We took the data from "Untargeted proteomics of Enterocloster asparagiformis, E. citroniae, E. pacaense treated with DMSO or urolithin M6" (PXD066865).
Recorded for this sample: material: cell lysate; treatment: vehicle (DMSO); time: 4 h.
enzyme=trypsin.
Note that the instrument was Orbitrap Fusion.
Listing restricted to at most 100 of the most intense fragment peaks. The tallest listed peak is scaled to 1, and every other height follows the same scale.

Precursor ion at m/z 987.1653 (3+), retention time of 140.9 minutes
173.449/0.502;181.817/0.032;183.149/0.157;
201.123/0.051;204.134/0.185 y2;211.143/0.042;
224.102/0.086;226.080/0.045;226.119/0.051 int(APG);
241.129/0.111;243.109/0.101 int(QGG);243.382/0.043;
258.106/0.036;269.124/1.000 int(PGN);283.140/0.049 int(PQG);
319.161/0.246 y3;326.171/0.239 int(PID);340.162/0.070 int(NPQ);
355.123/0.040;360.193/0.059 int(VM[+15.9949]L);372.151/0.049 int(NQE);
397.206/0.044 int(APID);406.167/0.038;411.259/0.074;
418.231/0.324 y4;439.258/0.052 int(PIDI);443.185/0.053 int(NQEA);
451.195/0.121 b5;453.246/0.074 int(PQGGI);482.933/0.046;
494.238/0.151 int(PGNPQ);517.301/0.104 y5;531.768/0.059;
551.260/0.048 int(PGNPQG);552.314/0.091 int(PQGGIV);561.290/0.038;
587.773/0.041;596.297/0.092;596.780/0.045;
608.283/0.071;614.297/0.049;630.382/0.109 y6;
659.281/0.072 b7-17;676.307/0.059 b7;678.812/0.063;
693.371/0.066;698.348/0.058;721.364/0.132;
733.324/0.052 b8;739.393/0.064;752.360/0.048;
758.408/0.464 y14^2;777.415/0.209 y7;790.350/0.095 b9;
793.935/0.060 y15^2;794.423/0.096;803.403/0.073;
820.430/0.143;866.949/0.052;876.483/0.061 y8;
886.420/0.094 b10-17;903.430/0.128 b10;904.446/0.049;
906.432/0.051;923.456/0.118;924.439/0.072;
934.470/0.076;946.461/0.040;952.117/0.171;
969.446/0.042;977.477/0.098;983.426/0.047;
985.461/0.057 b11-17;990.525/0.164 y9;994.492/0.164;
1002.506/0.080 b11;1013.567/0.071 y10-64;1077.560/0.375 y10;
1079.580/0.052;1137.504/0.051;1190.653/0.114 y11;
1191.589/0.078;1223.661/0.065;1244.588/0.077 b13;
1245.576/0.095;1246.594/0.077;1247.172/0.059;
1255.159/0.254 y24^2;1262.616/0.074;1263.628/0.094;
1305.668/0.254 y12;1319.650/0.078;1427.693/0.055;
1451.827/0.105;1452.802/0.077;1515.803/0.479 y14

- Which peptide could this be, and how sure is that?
  [-17.0265]-QAPGNPQGGIVNQEAPIDISNVM[+15.9949]LVVDGK
Posterior probability: 99%
Close rivals: none

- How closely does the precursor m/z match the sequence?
  The m/z should be 987.1658 in theory, so the error is -0.5 ppm.

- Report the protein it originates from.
  Large ribosomal subunit protein uL24 (rplX, A0A3E2V8I0, Enterocloster citroniae), residues 48 to 76; it is shared, with other genes numbering 1.

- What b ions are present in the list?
  b5, b7, b8, b9, b10, b11 and b13.